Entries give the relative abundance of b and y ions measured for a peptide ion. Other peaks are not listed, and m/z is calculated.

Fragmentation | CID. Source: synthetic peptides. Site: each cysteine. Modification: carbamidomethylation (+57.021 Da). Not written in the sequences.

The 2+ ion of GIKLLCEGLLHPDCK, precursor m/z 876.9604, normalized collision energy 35
(1582.808, 1) "y13"
(1454.713, 9) "y12"
(1446.777, 38) "b13"
(1341.629, 18) "y11"
(1331.750, 1) "b12"
(1234.698, 100) "b11"
(1228.545, 23) "y10"
(1097.639, 31) "b10"
(1068.514, 10) "y9"
(984.555, 9) "b9"
(939.472, 19) "y8"
(882.450, 1) "y7"
(871.471, 1) "b8"
(848.450, 4) "y14++"
(814.449, 14) "b7"
(803.908, 12) "b14++"
(769.366, 13) "y6"
(723.892, 7) "b13++"
(685.407, 6) "b6"
(671.318, 1) "y11++"
(666.379, 1) "b12++"
(656.282, 27) "y5"
(617.852, 4) "b11++"
(614.776, 1) "y10++"
(549.323, 1) "b10++"
(525.376, 9) "b5"
(519.223, 72) "y4"
(492.781, 1) "b9++"
(470.239, 1) "y8++"
(436.239, 1) "b8++"
(422.170, 8) "y3"
(412.292, 10) "b4"
(307.143, 31) "y2"
(299.208, 1) "b3"

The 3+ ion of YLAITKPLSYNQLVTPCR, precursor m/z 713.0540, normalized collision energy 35
(1705.952, 1) "b15"
(1604.905, 1) "b14"
(1505.836, 1) "b13"
(1447.736, 1) "y12"
(1392.752, 1) "b12"
(1264.694, 6) "b11"
(1237.599, 1) "y10"
(1150.651, 4) "b10"
(1150.567, 4) "y9"
(987.587, 8) "b9"
(987.546, 8) "y17++"
(987.504, 8) "y8"
(900.555, 5) "b8"
(895.485, 31) "y15++"
(873.461, 6) "y7"
(853.480, 30) "b15++"
(788.419, 17) "y13++"
(787.471, 1) "b7"
(745.403, 41) "y6"
(724.372, 9) "y12++"
(696.880, 49) "b12++"
(690.419, 17) "b6"
(675.845, 4) "y11++"
(632.318, 100) "y5"
(619.303, 3) "y10++"
(575.829, 4) "b10++"
(562.324, 7) "b5"
(533.250, 86) "y4"
(494.297, 4) "b9++"
(494.256, 4) "y8++"
(461.276, 10) "b4"
(437.234, 3) "y7++"
(432.202, 37) "y3"
(394.239, 1) "b7++"
(373.205, 1) "y6++"
(348.192, 12) "b3"
(335.150, 1) "y2"
(316.663, 1) "y5++"
(277.155, 14) "b2"
(267.129, 1) "y4++"
(216.605, 1) "y3++"

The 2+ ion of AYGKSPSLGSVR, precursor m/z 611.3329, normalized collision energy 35
(1150.621, 1) "y11"
(1047.547, 2) "b11"
(987.558, 11) "y10"
(948.479, 1) "b10"
(930.537, 3) "y9"
(861.446, 1) "b9"
(804.425, 4) "b8"
(802.442, 100) "y8"
(715.410, 95) "y7"
(691.341, 1) "b7"
(618.357, 2) "y6"
(604.309, 1) "b6"
(575.814, 11) "y11++"
(531.325, 3) "y5"
(524.277, 2) "b11++"
(507.256, 29) "b5"
(494.283, 30) "y10++"
(465.772, 9) "y9++"
(431.227, 1) "b9++"
(420.224, 14) "b4"
(418.241, 6) "y4"
(361.219, 2) "y3"
(358.208, 1) "y7++"
(292.129, 2) "b3"
(274.187, 1) "y2"
(235.108, 3) "b2"
(175.119, 1) "y1"

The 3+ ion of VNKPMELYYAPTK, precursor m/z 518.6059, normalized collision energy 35
(1212.597, 1) "y10"
(1209.597, 1) "b10"
(1138.560, 1) "b9"
(1115.544, 1) "y9"
(984.504, 1) "y8"
(975.497, 7) "b8"
(855.461, 8) "y7"
(812.433, 24) "b7"
(742.377, 65) "y6"
(727.871, 60) "y12++"
(704.352, 2) "b12++"
(699.349, 21) "b6"
(670.850, 54) "y11++"
(606.802, 7) "y10++"
(605.302, 4) "b10++"
(579.314, 100) "y5"
(570.307, 12) "b5"
(569.784, 6) "b9++"
(558.276, 1) "y9++"
(492.755, 2) "y8++"
(488.252, 28) "b8++"
(439.266, 2) "b4"
(428.234, 12) "y7++"
(416.250, 32) "y4"
(406.720, 28) "b7++"
(371.692, 29) "y6++"
(350.178, 6) "b6++"
(345.213, 14) "y3"
(342.214, 5) "b3"
(290.160, 7) "y5++"
(285.657, 1) "b5++"
(248.160, 1) "y2"
(220.137, 1) "b4++"
(214.119, 7) "b2"
(173.110, 1) "y3++"
(147.113, 1) "y1"

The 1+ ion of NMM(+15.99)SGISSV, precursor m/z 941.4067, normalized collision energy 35
(827.364, 7) "y8"
(824.328, 33) "b8"
(737.296, 35) "b7"
(696.323, 21) "y7"
(650.264, 100) "b6"
(549.288, 12) "y6"
(537.180, 10) "b5"
(480.158, 7) "b4"
(462.256, 3) "y5"
(405.234, 4) "y4"
(393.126, 6) "b3"
(292.150, 2) "y3"

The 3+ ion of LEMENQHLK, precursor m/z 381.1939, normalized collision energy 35
(882.377, 1) "b7"
(768.400, 1) "y6"
(745.319, 1) "b6"
(639.357, 3) "y5"
(617.260, 1) "b5"
(525.314, 1) "y4"
(514.745, 19) "y8++"
(503.217, 1) "b4"
(498.234, 1) "b8++"
(450.224, 100) "y7++"
(441.692, 3) "b7++"
(397.256, 1) "y3"
(384.704, 1) "y6++"
(374.174, 1) "b3"
(320.182, 2) "y5++"
(263.161, 1) "y4++"
(260.197, 1) "y2"
(243.134, 16) "b2"
(199.132, 1) "y3++"
(147.113, 1) "y1"

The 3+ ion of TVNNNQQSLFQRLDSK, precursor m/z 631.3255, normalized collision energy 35
(1274.612, 1) "b11"
(1221.659, 1) "y10"
(1146.554, 1) "b10"
(1093.600, 1) "y9"
(1006.568, 1) "y8"
(999.485, 1) "b9"
(895.961, 1) "y15++"
(893.484, 1) "y7"
(886.401, 1) "b8"
(873.432, 1) "b15++"
(846.427, 100) "y14++"
(829.916, 7) "b14++"
(799.369, 3) "b7"
(789.405, 8) "y13++"
(772.402, 1) "b13++"
(746.416, 1) "y6"
(732.384, 4) "y12++"
(715.860, 1) "b12++"
(675.362, 3) "y11++"
(671.311, 1) "b6"
(611.333, 2) "y10++"
(547.304, 2) "y9++"
(543.252, 1) "b5"
(503.788, 1) "y8++"
(462.256, 1) "y4"
(447.246, 1) "y7++"
(429.209, 1) "b4"
(373.711, 1) "y6++"
(349.172, 1) "y3"
(315.166, 1) "b3"
(234.145, 2) "y2"
(231.632, 1) "y4++"
(201.123, 2) "b2"

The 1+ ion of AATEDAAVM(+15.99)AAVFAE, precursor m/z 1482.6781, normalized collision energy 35
(1411.641, 1) "y14"
(1340.604, 2) "y13"
(1335.625, 73) "b14"
(1264.588, 72) "b13"
(1239.556, 1) "y12"
(1117.519, 100) "b12"
(1110.514, 1) "y11"
(1018.451, 41) "b11"
(995.487, 3) "y10"
(947.414, 24) "b10"
(924.450, 2) "y9"
(876.377, 15) "b9"
(853.412, 5) "y8"
(754.344, 9) "y7"
(729.341, 9) "b8"
(630.273, 7) "b7"
(607.309, 2) "y6"
(559.236, 3) "b6"
(536.271, 2) "y5"
(488.199, 2) "b5"
(465.234, 1) "y4"

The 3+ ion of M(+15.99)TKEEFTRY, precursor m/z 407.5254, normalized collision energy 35
(844.384, 3) "y6"
(782.339, 2) "b6"
(715.341, 3) "y5"
(635.271, 17) "b5"
(586.298, 39) "y4"
(537.267, 47) "y8++"
(520.247, 15) "b8++"
(506.228, 5) "b4"
(486.743, 36) "y7++"
(442.197, 4) "b7++"
(439.230, 100) "y3"
(422.695, 5) "y6++"
(391.673, 35) "b6++"
(377.185, 7) "b3"
(358.174, 3) "y5++"
(338.182, 17) "y2"
(318.139, 26) "b5++"
(293.653, 41) "y4++"
(253.618, 3) "b4++"
(249.090, 5) "b2"
(220.119, 3) "y3++"
(189.096, 1) "b3++"
(182.081, 12) "y1"

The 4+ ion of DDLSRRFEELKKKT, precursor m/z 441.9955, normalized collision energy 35
(1148.533, 1) "b9"
(890.448, 1) "b7"
(759.407, 15) "b12++"
(746.477, 1) "y6"
(743.379, 1) "b6"
(711.415, 1) "y11++"
(695.360, 7) "b11++"
(631.312, 8) "b10++"
(617.434, 1) "y5"
(587.278, 1) "b5"
(574.770, 62) "b9++"
(549.306, 100) "b13+++"
(512.307, 14) "y12+++"
(510.249, 13) "b8++"
(506.607, 19) "b12+++"
(504.350, 3) "y4"
(463.909, 1) "b11+++"
(445.728, 1) "b7++"
(445.602, 1) "y10+++"
(431.177, 14) "b4"
(421.211, 1) "b10+++"
(393.568, 2) "y9+++"
(383.516, 3) "b9+++"
(376.255, 7) "y3"
(373.742, 2) "y6++"
(372.193, 1) "b6++"
(344.145, 1) "b3"
(341.534, 1) "y8+++"
(340.502, 1) "b8+++"
(309.221, 49) "y5++"
(297.487, 1) "b7+++"
(252.679, 1) "y4++"
(249.497, 14) "y6+++"
(248.465, 2) "b6+++"
(248.160, 2) "y2"
(231.061, 3) "b2"
(188.631, 1) "y3++"
(168.788, 1) "y4+++"

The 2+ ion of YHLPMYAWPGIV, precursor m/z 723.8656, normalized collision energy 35
(1329.645, 1) "b11"
(1283.661, 1) "y11"
(1216.561, 5) "b10"
(1159.539, 1) "b9"
(1146.602, 1) "y10"
(1062.487, 100) "b8"
(1033.518, 4) "y9"
(936.465, 1) "y8"
(876.407, 20) "b7"
(805.424, 11) "y7"
(805.370, 11) "b6"
(665.326, 71) "b11++"
(642.361, 6) "y6"
(642.334, 6) "y11++"
(642.307, 6) "b5"
(608.784, 8) "b10++"
(580.273, 4) "b9++"
(571.324, 17) "y5"
(511.266, 1) "b4"
(414.214, 3) "b3"
(403.189, 1) "b6++"
(385.245, 45) "y4"
(301.130, 1) "b2"
(288.192, 1) "y3"
(231.170, 1) "y2"

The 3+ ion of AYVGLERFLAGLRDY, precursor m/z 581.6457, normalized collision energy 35
(1239.648, 1) "y10"
(1177.636, 1) "b11"
(1120.615, 1) "b10"
(1110.605, 1) "y9"
(1049.578, 3) "b9"
(954.504, 1) "y8"
(936.494, 7) "b8"
(836.446, 2) "y14++"
(807.436, 4) "y7"
(789.425, 2) "b7"
(781.428, 8) "b14++"
(754.915, 100) "y13++"
(723.914, 12) "b13++"
(705.380, 90) "y12++"
(694.352, 41) "y6"
(676.870, 10) "y11++"
(645.864, 5) "b12++"
(633.324, 2) "b6"
(623.315, 36) "y5"
(620.328, 9) "y10++"
(589.322, 1) "b11++"
(566.293, 8) "y4"
(560.811, 26) "b10++"
(555.806, 4) "y9++"
(525.293, 25) "b9++"
(504.282, 16) "b5"
(468.751, 9) "b8++"
(453.209, 4) "y3"
(404.222, 6) "y7++"
(395.216, 2) "b7++"
(391.198, 2) "b4"
(347.680, 7) "y6++"
(334.176, 6) "b3"
(312.161, 1) "y5++"
(297.108, 2) "y2"
(283.650, 1) "y4++"
(235.108, 12) "b2"
(227.108, 1) "y3++"
(182.081, 1) "y1"

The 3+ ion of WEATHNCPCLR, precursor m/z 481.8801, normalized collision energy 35
(1057.467, 1) "y8"
(899.346, 1) "b7"
(819.360, 2) "y6"
(739.316, 3) "b6"
(705.317, 6) "y5"
(635.261, 3) "b10++"
(629.277, 52) "y10++"
(625.273, 2) "b5"
(564.755, 100) "y9++"
(545.286, 31) "y4"
(529.237, 10) "y8++"
(478.713, 1) "y7++"
(450.177, 16) "b7++"
(448.234, 6) "y3"
(410.184, 11) "y6++"
(387.166, 5) "b3"
(370.162, 16) "b6++"
(353.162, 7) "y5++"
(316.129, 14) "b2"
(313.140, 2) "b5++"
(288.203, 8) "y2"
(273.147, 8) "y4++"
(175.119, 3) "y1"